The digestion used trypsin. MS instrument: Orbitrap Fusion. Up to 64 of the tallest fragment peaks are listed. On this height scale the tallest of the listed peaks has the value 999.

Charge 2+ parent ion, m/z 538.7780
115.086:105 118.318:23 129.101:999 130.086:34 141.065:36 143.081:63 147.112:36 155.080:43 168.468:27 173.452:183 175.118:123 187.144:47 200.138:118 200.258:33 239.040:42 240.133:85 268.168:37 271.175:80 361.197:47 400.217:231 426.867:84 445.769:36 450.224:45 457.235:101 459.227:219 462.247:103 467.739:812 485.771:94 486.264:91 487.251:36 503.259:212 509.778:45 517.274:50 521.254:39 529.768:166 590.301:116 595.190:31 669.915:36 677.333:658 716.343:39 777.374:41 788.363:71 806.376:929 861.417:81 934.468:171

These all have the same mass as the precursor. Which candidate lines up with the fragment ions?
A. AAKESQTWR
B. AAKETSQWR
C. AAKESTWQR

Pick A, AAKESQTWR.

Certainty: 0.99
Peak identities: 115.086 = a2, 143.081 = b2, 175.118 = y1, 200.138 = int(AK), 271.175 = b3, 361.197 = y2, 400.217 = b4, 459.227 = y7-NH3(2+), 462.247 = y3, 467.739 = y7(2+), 487.251 = b5, 503.259 = y8(2+), 529.768 = precursor-H2O(2+), 590.301 = y4, 677.333 = y5, 788.363 = y6-H2O, 806.376 = y6, 934.468 = y7